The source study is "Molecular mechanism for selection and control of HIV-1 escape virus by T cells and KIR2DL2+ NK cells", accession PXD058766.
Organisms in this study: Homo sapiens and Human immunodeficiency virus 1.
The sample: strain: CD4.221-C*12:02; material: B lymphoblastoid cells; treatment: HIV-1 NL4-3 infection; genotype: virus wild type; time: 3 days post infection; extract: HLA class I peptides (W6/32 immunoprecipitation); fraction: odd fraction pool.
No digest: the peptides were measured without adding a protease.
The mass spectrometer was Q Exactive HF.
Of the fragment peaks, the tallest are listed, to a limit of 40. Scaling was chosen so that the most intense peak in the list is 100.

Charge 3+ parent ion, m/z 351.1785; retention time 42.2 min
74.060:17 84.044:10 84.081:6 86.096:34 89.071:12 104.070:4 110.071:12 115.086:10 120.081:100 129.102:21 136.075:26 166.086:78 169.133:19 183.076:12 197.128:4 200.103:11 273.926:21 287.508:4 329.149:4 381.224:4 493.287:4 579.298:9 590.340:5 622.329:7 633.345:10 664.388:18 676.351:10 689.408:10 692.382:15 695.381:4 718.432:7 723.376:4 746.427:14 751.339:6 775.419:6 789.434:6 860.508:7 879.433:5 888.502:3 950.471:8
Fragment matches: a1 at 74.060, K-NH3 immonium at 84.081, L/I immonium at 86.096, H immonium at 110.071, F immonium at 120.081, Y immonium at 136.075, y1 at 166.086, y2 at 329.149, a7 at 695.381, b7 at 723.376, y6 at 751.339, y7 at 879.433, y8 at 950.471
Candidate: TAKGDLHYF
Posterior probability: 0.99
PTMs: none; Formula: C49H70N12O14; Precursor mass error: +0.2 ppm; Explained intensity: 53%; Bonds covered: 5 of 8; From protein: Neuralized-like protein 4 (NEURL4, Q96JN8); Residues: 839-847; Species: Homo sapiens; Residues the ladder does not order: G4-H7